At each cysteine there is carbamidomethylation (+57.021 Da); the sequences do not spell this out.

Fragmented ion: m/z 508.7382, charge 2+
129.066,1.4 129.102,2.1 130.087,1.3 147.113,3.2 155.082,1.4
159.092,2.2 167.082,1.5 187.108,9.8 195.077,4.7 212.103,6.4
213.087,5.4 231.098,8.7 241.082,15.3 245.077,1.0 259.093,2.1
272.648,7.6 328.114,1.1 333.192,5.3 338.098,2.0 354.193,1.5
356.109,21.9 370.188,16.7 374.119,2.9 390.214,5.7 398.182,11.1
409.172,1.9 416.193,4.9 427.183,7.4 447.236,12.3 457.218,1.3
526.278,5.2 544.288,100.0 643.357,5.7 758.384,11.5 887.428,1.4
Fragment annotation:
544.29,y5
356.11,b3-H2O
241.08,b2-H2O
447.24,y4
758.38,y7
398.18,int PGGW
231.10,a2
272.65,y5^2
212.10,int PGG
643.36,y6
390.21,y3
333.19,y2
147.11,y1
374.12,b3
159.09,imm. W
259.09,b2
129.10,y1-H2O
887.43,y8
155.08,int PG
130.09,y1-NH3
245.08,int ED
Hits:
1. EEDVPGGWK (secure)
Elemental formula: C45H65N11O16
Matched intensity: 78%
Backbone bonds with an ion: 8 of 8
Measured neutral mass: 1015.462 Da
Order not shown by the fragments: none

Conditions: Sample origin: Moorella thermoacetica ATCC 39073. Sample conditions: strain: ATCC 39073. Enzyme: trypsin. Instrument: Orbitrap Fusion Lumos (fragmentation by HCD).